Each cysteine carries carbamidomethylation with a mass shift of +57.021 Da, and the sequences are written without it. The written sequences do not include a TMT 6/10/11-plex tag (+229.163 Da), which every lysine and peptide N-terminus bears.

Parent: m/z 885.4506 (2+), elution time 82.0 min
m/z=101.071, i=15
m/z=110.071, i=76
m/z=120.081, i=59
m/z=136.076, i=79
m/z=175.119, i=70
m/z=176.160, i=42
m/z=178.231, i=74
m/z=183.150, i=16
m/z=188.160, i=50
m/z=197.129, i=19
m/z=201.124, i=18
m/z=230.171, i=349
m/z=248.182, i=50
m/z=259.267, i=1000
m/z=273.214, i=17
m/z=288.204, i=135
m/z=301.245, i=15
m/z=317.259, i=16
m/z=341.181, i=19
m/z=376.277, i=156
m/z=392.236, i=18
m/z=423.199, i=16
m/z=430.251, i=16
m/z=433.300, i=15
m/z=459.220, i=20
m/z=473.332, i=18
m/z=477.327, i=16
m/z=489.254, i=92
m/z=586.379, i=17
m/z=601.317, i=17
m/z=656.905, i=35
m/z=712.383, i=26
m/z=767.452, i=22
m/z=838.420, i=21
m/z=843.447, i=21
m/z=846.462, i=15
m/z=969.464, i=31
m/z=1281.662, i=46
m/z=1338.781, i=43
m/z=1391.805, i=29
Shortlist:
1) SGN[+0.9840]TTFMIGVEDIR (confidence 75%)
2) something unlisted (confidence 25%)
Neutral mass: 1768.887 Da
Annotated peaks: 175.119: y1 +R; 288.204: y2 +I; 1281.662: y11; 489.254: b3 +SGN[+0.9840]; 838.420: b6 +TTF; 969.464: b7 +M; 120.081: imm. F; 230.171: tag ion

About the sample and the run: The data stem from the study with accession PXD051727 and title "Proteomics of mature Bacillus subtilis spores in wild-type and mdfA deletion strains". Material from Bacillus subtilis PY79 was analysed. Sample details: strain: PY79; material: mature spores; extract: high pH reversed-phase peptide fraction; fraction: 3. Protease for the digest: trypsin. Data acquired on Orbitrap Fusion.